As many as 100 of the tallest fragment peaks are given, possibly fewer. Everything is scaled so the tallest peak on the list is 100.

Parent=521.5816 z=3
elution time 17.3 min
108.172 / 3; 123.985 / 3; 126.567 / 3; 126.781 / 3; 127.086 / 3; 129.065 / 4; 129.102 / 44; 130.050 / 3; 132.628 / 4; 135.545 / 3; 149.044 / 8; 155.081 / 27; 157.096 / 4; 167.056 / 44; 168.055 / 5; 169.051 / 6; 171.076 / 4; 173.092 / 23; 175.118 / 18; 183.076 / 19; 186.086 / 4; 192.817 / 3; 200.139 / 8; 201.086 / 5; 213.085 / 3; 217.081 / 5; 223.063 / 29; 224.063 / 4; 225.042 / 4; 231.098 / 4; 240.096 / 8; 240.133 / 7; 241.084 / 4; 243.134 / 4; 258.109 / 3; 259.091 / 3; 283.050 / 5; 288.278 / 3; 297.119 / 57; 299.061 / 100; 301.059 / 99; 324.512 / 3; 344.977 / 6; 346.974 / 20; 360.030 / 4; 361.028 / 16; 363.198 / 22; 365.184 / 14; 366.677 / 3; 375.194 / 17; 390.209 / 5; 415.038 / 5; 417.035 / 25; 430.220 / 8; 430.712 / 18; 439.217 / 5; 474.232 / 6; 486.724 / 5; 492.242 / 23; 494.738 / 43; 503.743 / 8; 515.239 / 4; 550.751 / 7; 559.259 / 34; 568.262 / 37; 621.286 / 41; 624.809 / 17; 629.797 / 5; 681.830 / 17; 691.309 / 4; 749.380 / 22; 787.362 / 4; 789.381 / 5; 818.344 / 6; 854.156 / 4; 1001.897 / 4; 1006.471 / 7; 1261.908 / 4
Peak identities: 175.12 (y(1)) | 363.20 (y(3)) | 492.24 (y(4)) | 621.29 (y(5)) | 749.38 (y(6)) | 375.19 (y(6) 2+) | 439.22 (y(7) 2+) | 1006.47 (y(8)) | 503.74 (y(8) 2+) | 568.26 (y(9) 2+) | 624.81 (y(10) 2+) | 681.83 (y(11) 2+) | 201.09 (b(2)) | 474.23 (y(4)-H2O) | 366.68 (y(6)-NH3 2+) | 430.22 (y(7)-H2O 2+) | 430.71 (y(7)-NH3 2+) | 494.74 (y(8)-H2O 2+) | 559.26 (y(9)-H2O 2+) | 183.08 (b(2)-H2O) | 297.12 (b(3)-H2O) | 173.09 (a(2)) | 186.09 (int AN) | 217.08 (int ES) | 231.10 (int EE-CO) | 240.10 (int EQ-H2O) | 241.08 (int EE-H2O) | 243.13 (int LE) | 258.11 (int EQ) | 259.09 (int EE)
Possible sequences:
1) EANLEEQKEESTR, 0.99
Elemental formula: C62H103N19O28
Error: +0.6 ppm
Backbone bonds with an ion: 10 of 12
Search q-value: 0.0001
Protein: K Homology domain-containing protein (TGGT1_209210, S7UJE4)
Precursor neutral mass: 1561.723 Da

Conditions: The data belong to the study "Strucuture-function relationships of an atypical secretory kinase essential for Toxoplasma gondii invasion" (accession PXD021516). Origin (species): Toxoplasma gondii GT1. Digested with trypsin. Instrument used: Q Exactive Plus.